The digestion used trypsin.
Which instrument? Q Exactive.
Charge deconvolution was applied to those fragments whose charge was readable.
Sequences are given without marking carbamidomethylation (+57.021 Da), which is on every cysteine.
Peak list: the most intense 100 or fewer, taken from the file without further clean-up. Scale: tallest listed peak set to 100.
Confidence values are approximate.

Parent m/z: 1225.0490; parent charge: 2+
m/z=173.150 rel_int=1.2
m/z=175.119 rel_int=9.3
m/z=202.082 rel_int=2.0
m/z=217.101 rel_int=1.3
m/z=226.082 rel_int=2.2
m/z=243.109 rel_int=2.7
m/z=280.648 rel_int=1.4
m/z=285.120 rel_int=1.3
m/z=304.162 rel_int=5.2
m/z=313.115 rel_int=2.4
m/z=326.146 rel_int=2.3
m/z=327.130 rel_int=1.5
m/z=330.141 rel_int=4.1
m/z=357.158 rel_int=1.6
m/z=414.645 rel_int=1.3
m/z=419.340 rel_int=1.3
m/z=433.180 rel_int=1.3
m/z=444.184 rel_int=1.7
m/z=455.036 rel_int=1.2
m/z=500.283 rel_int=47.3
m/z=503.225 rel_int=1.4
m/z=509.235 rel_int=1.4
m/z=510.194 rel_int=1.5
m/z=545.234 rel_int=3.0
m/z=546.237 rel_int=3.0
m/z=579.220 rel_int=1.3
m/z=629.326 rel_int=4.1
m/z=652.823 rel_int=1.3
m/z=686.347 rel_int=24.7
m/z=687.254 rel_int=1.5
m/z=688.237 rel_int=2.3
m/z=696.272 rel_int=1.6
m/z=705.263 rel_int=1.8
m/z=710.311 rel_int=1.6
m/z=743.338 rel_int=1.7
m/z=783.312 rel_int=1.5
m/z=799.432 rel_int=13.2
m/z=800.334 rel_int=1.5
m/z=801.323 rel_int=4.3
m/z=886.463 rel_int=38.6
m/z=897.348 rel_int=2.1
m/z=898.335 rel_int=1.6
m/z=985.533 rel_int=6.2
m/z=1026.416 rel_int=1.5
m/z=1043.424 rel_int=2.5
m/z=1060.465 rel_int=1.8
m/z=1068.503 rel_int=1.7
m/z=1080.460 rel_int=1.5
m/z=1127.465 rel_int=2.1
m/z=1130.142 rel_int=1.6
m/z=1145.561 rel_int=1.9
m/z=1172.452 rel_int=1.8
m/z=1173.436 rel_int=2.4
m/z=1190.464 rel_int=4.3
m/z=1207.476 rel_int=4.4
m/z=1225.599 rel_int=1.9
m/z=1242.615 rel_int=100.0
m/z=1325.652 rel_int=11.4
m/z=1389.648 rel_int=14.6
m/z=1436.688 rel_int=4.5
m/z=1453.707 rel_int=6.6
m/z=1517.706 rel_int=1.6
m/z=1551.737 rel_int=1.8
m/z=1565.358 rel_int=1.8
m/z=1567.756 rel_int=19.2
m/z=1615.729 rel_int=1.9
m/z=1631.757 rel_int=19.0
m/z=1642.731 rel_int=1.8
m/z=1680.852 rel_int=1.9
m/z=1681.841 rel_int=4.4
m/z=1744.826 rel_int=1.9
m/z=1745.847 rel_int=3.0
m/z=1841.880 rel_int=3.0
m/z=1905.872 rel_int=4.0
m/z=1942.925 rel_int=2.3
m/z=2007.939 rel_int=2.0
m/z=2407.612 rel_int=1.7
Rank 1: SNQNTCINQM[Oxidation]PCVSLGEPVER (0.99)
Modified residues: oxidation on M10
Molecular formula: C97H161N31O37S3
Calculated mass: 2448.0832 Da
Error: +0.1 ppm
Intensity explained: 81%
Residues whose order the peaks leave open: S1-N2, P18-V19
What each peak is:
ion	m/z
y1 +R	175.119
y2 +E	304.162
y4 +PV	500.283
y5 +E	629.326
y6 +G	686.347
y7 +L	799.432
y8 +S	886.463
y9 +V	985.533
y10 +C	1145.561
y11 +P	1242.615
y12 +M[Oxidation]	1389.648
y13 +Q	1517.706
y14 +N	1631.757
y15 +I	1744.826
b2 +SN	202.082
b3 +Q	330.141
b4 +N	444.184
b5 +T	545.234
b6 +C	705.263
b10	1207.476
y12-CH4SO	1325.652
y13-CH4SO	1453.707
y14-CH4SO	1567.756
b3-NH3	313.115
b6-H2O	687.254
b6-NH3	688.237
b7-H2O	800.334
b7-NH3	801.323
b9-NH3	1043.424
b10-NH3	1190.464
internal-NQ	243.109
internal-PCV	357.158
internal-INQM[Oxidation]	503.225